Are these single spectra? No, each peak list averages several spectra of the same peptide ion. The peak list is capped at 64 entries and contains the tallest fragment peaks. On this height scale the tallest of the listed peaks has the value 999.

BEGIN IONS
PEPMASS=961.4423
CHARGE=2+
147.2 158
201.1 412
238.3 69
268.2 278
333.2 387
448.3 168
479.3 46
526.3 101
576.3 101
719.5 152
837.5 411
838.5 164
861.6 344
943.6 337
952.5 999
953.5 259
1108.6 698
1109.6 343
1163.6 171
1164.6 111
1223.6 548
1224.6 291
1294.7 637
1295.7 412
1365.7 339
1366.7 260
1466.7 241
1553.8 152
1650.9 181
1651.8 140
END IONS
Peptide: SLAPSTAADGVDSSSQDWK (confidence 99%)
Mods: none
Molecular formula: C80H124N22O33
Monoisotopic mass: 1920.8701 Da
Bonds covered: 14 of 18
Residues the ladder does not order: S1-L2, V11-D12
Peak assignments:
147.2: y1
201.1: b2
333.2: y2
448.3: y3
526.3: y9^2
576.3: y4
837.5: y7
838.5: y7 M+1
861.6: y17^2
1108.6: y10
1109.6: y10 M+1
1223.6: y11
1224.6: y11 M+1
1294.7: y12
1295.7: y12 M+1
1365.7: y13
1366.7: y13 M+1
1466.7: y14
1553.8: y15
1650.9: y16
1651.8: y16 M+1

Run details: Organism(s): Zea mays. MS2 fragmentation method: HCD. MS2 resolution: low (0.5 m/z tolerance).